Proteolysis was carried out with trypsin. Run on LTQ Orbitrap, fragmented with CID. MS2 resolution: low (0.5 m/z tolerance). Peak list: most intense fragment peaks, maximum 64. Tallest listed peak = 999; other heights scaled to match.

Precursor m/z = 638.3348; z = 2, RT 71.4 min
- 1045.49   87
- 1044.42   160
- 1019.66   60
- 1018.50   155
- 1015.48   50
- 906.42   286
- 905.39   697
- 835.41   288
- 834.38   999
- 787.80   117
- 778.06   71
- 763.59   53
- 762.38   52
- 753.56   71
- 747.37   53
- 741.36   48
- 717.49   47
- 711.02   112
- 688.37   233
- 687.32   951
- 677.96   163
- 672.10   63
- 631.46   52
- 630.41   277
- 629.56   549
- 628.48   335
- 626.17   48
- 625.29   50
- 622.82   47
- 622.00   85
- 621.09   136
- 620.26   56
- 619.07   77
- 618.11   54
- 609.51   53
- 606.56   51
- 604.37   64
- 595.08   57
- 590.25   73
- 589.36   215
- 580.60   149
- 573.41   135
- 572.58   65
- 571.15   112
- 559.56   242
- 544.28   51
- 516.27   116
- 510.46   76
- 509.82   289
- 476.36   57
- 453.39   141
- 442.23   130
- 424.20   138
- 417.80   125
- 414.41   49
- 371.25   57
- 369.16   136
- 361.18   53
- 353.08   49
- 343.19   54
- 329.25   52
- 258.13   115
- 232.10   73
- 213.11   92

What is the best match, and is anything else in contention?
* SAVIAFGGGFHGR [99%]

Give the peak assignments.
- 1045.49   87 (b11 M+1)
- 1044.42   160 (b11)
- 1019.66   60 (y10 M+1)
- 1018.50   155 (y10)
- 1015.48   50 (unassigned)
- 906.42   286 (y9 M+1)
- 905.39   697 (y9)
- 835.41   288 (y8 M+1)
- 834.38   999 (y8)
- 787.80   117 (unassigned)
- 778.06   71 (unassigned)
- 763.59   53 (unassigned)
- 762.38   52 (unassigned)
- 753.56   71 (unassigned)
- 747.37   53 (unassigned)
- 741.36   48 (unassigned)
- 717.49   47 (unassigned)
- 711.02   112 (unassigned)
- 688.37   233 (y7 M+1)
- 687.32   951 (y7)
- 677.96   163 (unassigned)
- 672.10   63 (unassigned)
- 631.46   52 (unassigned)
- 630.41   277 (unassigned)
- 629.56   549 (precursor-H2O^2)
- 628.48   335 (unassigned)
- 626.17   48 (unassigned)
- 625.29   50 (unassigned)
- 622.82   47 (unassigned)
- 622.00   85 (unassigned)
- 621.09   136 (unassigned)
- 620.26   56 (unassigned)
- 619.07   77 (unassigned)
- 618.11   54 (unassigned)
- 609.51   53 (unassigned)
- 606.56   51 (unassigned)
- 604.37   64 (unassigned)
- 595.08   57 (unassigned)
- 590.25   73 (b6 M+1)
- 589.36   215 (b6)
- 580.60   149 (unassigned)
- 573.41   135 (y5)
- 572.58   65 (unassigned)
- 571.15   112 (unassigned)
- 559.56   242 (y11^2)
- 544.28   51 (unassigned)
- 516.27   116 (y4)
- 510.46   76 (unassigned)
- 509.82   289 (y10^2)
- 476.36   57 (unassigned)
- 453.39   141 (y9^2)
- 442.23   130 (b5)
- 424.20   138 (b5-H2O)
- 417.80   125 (y8^2)
- 414.41   49 (unassigned)
- 371.25   57 (b4)
- 369.16   136 (y3)
- 361.18   53 (unassigned)
- 353.08   49 (unassigned)
- 343.19   54 (a4)
- 329.25   52 (unassigned)
- 258.13   115 (b3)
- 232.10   73 (y2)
- 213.11   92 (unassigned)

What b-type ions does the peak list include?
b3, b4, b5, b6 and b11.

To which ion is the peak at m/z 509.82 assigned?
m/z 509.82: y10^2, the last 10 residues (IAFGGGFHGR), charge 2+.